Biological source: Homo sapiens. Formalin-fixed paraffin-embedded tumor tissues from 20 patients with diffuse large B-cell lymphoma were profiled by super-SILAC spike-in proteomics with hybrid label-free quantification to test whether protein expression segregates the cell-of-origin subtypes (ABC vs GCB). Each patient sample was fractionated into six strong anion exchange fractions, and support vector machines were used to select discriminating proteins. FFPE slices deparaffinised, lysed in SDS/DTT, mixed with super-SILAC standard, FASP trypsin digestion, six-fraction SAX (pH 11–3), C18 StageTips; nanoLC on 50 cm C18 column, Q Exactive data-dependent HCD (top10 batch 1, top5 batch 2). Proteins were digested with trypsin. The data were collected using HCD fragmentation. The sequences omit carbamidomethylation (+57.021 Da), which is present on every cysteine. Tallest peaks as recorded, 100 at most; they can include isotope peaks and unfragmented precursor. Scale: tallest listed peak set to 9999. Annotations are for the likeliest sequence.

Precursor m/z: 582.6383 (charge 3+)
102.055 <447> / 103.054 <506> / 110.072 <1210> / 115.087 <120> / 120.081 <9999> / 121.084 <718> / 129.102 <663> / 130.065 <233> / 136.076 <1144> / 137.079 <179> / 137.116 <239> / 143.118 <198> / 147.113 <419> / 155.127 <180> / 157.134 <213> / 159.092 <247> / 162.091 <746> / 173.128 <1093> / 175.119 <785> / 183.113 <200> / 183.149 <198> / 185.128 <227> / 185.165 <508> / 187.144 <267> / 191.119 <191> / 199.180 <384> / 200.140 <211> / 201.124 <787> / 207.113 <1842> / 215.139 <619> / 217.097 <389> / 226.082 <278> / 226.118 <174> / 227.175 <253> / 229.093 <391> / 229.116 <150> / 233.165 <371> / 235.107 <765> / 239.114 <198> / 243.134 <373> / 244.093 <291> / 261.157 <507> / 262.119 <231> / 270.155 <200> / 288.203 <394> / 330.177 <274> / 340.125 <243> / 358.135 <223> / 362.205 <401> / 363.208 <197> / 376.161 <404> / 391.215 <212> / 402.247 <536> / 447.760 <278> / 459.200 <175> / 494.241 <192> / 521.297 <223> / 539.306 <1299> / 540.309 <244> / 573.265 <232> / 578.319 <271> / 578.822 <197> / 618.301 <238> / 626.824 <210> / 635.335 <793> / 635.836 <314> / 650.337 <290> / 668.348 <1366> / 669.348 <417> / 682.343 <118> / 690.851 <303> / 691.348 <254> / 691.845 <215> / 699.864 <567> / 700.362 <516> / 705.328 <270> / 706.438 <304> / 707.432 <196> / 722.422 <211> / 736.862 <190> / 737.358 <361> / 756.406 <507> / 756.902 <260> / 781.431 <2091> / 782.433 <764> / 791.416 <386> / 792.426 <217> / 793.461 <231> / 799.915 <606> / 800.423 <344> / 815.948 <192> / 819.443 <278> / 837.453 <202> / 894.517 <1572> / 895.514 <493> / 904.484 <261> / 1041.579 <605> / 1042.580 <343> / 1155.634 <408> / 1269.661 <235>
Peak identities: 102.055 = immonium E, 110.072 = immonium H, 120.081 = immonium F, 121.084 = immonium F 13C, 173.128 = int. SL-CO, 175.119 = y1, 183.113 = int. SL-H2O, 199.180 = int. LL-CO, 201.124 = int. SL, 207.113 = a2, 215.139 = int. LE-CO, 217.097 = b2-H2O, 226.082 = int. EN-H2O, 227.175 = int. LL, 229.093 = int. NN, 235.107 = b2, 243.134 = int. LE, 244.093 = int. EN, 262.119 = int. NF, 270.155 = y4++, 288.203 = y2, 330.177 = b3-H2O, 340.125 = int. ENN-H2O, 358.135 = int. ENN, 376.161 = int. NNF, 391.215 = y6++, 402.247 = y3, 447.760 = y7++, 521.297 = y8++, 539.306 = y4, 540.309 = y4 13C, 573.265 = b5-H2O, 578.319 = y9++, 578.822 = y9++ 13C, 626.824 = y10-NH3++, 635.335 = y10++, 635.836 = y10++ 13C, 668.348 = y5, 669.348 = y5 13C, 690.851 = y11-H2O++, 691.348 = y11-H2O++ 13C, 691.845 = y11-H2O++ 13C2, 699.864 = y11++, 700.362 = y11++ 13C, 705.328 = b6, 756.406 = y12++, 756.902 = y12++ 13C, 781.431 = y6, 782.433 = y6 13C, 791.416 = y13-NH3++, 799.915 = y13++, 800.423 = y13++ 13C, 894.517 = y7, 895.514 = y7 13C, 1041.579 = y8, 1042.580 = y8 13C, 1155.634 = y9, 1269.661 = y10
Top hit: FSLENNFLLQ(+0.98)HNIR
Confidence: high
Next best: none in contention
Calculated mass: 1744.8897 Da; Error: +1.9 ppm; Source protein: Signal transducer and activator of transcription 1-alpha/beta (STAT1, P42224); Protein positions: 71-84; Species: Homo sapiens; Precursor neutral mass: 1744.893 Da